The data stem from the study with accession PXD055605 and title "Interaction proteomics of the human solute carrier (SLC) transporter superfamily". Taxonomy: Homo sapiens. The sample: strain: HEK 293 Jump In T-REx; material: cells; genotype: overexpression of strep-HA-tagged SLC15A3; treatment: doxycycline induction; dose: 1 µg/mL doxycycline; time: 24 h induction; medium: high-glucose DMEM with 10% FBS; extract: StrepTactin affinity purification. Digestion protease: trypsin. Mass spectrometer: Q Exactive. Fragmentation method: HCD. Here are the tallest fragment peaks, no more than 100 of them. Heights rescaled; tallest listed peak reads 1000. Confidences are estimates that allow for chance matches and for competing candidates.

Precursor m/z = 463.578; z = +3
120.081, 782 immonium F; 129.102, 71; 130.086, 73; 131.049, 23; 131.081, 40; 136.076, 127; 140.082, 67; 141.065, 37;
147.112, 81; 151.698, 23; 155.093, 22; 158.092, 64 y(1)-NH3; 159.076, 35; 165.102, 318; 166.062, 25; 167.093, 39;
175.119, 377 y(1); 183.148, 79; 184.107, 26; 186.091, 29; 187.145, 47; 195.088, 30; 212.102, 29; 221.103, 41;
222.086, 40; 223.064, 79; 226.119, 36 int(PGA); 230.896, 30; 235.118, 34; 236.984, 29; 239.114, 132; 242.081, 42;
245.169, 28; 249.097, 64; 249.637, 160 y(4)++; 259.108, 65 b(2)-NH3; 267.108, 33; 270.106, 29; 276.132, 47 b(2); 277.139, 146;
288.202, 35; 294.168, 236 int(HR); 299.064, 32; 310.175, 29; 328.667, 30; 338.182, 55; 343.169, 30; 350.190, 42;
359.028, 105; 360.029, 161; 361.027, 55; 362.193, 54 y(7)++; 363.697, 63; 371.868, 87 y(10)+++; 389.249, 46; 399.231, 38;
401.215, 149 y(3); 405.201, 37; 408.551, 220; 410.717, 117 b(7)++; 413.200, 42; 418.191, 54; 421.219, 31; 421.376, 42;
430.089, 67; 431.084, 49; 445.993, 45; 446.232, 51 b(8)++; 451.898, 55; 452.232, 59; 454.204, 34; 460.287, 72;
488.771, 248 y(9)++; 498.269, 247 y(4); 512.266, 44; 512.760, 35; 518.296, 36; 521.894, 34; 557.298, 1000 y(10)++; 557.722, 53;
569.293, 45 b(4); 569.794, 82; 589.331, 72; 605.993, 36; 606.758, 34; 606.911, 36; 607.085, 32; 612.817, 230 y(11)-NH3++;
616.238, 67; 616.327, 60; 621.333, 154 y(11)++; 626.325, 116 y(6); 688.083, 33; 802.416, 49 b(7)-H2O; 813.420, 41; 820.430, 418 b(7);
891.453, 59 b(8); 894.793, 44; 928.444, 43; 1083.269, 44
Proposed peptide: FQHRPPGAPPER
How sure: 99%
Other contenders: n/a
Molecular formula: C62H93N21O16 | Monoisotopic mass: 1387.7109 Da | Explained intensity: 53% | Backbone bonds with an ion: 10 of 11 | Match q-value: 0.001 | Protein: Mannosyl-oligosaccharide glucosidase (MOGS, Q13724) | Position in protein: 285-296 | Taxon: Homo sapiens | Observed mass: 1387.712 Da